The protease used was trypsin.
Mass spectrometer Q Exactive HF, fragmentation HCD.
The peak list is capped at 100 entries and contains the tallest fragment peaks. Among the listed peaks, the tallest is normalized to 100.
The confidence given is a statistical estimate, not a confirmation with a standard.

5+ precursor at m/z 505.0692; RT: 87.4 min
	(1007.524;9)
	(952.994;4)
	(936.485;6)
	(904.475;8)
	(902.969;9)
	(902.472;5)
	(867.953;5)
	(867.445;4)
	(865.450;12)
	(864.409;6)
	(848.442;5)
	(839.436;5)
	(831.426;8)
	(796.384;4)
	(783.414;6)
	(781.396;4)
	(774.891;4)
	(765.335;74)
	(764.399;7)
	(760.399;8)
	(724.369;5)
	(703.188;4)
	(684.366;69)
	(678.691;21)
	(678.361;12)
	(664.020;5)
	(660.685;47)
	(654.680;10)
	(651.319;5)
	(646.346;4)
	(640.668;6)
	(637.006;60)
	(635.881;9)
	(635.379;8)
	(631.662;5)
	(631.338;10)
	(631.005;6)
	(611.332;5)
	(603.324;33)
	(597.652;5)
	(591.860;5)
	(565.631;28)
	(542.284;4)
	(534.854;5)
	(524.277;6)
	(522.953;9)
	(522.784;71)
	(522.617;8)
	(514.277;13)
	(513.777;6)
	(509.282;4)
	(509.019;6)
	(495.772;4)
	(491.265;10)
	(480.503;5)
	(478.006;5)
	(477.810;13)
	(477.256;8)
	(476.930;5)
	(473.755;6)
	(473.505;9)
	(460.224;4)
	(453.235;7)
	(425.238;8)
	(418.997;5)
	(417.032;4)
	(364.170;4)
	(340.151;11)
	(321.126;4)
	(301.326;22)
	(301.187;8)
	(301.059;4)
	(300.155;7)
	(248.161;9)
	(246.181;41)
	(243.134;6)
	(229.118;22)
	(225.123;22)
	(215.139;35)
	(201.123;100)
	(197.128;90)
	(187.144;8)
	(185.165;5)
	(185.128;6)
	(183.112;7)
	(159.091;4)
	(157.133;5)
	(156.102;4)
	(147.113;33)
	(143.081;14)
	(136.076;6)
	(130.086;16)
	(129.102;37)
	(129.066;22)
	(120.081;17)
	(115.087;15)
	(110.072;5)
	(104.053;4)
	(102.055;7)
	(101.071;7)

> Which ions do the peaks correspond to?
147.113 is y1 +K, 248.161 is y2 +T, 760.399 is y7, 522.784 is y9++ +QR, 476.930 is y12+++ +LRD, 783.414 is y13++ +H, 522.617 is y13+++, 565.631 is y14+++ +E, 904.475 is y15++ +L, 603.324 is y15+++, 637.006 is y16+++ +T, 660.685 is y17+++ +A, 684.366 is y18+++ +A, 243.134 is b2 +EI, 542.284 is b5 +DIA, 129.102 is y1-H2O, 130.086 is y1-NH3, 513.777 is y9-H2O++, 839.436 is y14-NH3++, 225.123 is b2-H2O, 340.151 is b3-H2O, 453.235 is b4-H2O, 524.277 is b5-H2O, 102.055 is a1, 215.139 is a2, 300.155 is int(DIA), 460.224 is int(MVQT), 101.071 is Imm-Q, 104.053 is Imm-M, 110.072 is Imm-H, 522.953 is y13+++ iso1

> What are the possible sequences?
EIDIAATLEHLRDQRPGMVQTK
Posterior probability: 99%
Other candidates: n/a

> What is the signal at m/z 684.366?
Ion y18+++ is the peak at m/z 684.366: the last 18 residues (AATLEHLRDQRPGMVQTK), charge 3+.

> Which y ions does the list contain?
y1, y2, y7, y9, y12, y13, y14, y15, y16, y17 and y18.

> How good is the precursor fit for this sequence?
The mass error is -0.9 ppm, as the calculated m/z is 505.0696.